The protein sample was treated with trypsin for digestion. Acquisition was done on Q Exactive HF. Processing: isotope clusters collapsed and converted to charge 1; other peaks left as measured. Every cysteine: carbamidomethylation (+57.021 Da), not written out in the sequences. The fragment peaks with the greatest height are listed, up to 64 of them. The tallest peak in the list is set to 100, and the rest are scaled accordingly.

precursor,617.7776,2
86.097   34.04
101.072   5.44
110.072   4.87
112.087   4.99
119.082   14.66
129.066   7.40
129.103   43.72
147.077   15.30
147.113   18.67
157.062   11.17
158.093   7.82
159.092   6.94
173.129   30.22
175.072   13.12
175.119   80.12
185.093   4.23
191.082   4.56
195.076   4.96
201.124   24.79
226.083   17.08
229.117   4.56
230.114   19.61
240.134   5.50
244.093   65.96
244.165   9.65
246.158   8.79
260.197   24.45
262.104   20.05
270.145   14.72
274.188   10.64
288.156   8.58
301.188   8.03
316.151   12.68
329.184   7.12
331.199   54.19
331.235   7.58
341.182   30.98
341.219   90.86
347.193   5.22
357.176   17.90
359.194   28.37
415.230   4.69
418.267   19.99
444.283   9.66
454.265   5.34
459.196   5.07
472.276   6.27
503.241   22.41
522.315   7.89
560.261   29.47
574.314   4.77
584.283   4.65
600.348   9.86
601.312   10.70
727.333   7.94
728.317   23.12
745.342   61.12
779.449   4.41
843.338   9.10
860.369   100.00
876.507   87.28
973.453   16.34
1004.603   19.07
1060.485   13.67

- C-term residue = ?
  Arginine, written R.

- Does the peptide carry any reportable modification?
  None.

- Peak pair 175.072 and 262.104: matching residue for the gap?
  Peak-to-peak difference 87.032; matches serine (S), residue mass 87.032.

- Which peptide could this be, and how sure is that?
  SSSLDQGGPCAR, very high

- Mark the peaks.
  imm(L/I): 86.097
imm(Q): 101.072
imm(R-NH3): 112.087
a2: 147.077
b2-H2O: 157.062
y1-NH3: 158.093
SL-CO internal: 173.129
b2: 175.072
y1: 175.119
SL internal: 201.124
LD internal: 229.117
b3-H2O: 244.093
y2: 246.158
b3: 262.104
SSL-H2O internal: 270.145
SSL internal: 288.156
SLD internal: 316.151
b4-H2O: 357.176
y4: 503.241
y5: 560.261
y7-NH3: 728.317
y7: 745.342
y8-NH3: 843.338
y8: 860.369
y9: 973.453
y10: 1060.485

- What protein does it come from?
  Glutamyl-tRNA(Gln) amidotransferase subunit A (gatA1, A0ABY3YZT0), residues 208 to 219.